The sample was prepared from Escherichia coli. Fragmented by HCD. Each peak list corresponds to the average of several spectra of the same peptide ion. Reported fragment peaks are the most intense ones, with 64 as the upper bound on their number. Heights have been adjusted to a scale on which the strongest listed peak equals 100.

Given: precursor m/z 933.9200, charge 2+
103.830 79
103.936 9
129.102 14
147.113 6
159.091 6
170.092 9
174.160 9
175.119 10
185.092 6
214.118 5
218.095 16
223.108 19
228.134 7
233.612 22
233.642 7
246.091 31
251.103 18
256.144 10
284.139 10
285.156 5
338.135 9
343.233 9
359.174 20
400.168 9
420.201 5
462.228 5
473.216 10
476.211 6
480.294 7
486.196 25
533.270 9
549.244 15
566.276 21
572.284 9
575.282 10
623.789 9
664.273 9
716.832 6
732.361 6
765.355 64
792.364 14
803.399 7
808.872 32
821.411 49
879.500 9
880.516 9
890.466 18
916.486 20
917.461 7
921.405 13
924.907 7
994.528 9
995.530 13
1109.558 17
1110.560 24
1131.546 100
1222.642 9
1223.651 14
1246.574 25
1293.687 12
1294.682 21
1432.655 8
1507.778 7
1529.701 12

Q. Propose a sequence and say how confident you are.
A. SYSPWDPIEKDEMNR [secure, 99%]

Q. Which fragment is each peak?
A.
mz,ion
159.091,immonium W
175.119,y1+
223.108,a2+
251.103,b2+
338.135,b3+
420.201,y3+
486.196,SPWD internal
549.244,y4+
566.276,y9++
623.789,y10++
664.273,y5+
716.832,y11++
765.355,y12++
792.364,y6+
808.872,y13++
921.405,y7+
924.907,precursor-H2O++
1131.546,y9+
1246.574,y10+
1432.655,y11+
1529.701,y12+

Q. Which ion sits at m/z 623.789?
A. m/z: 623.789 | Ion: y10++ | Description: the last 10 residues (DPIEKDEMNR), charge 2+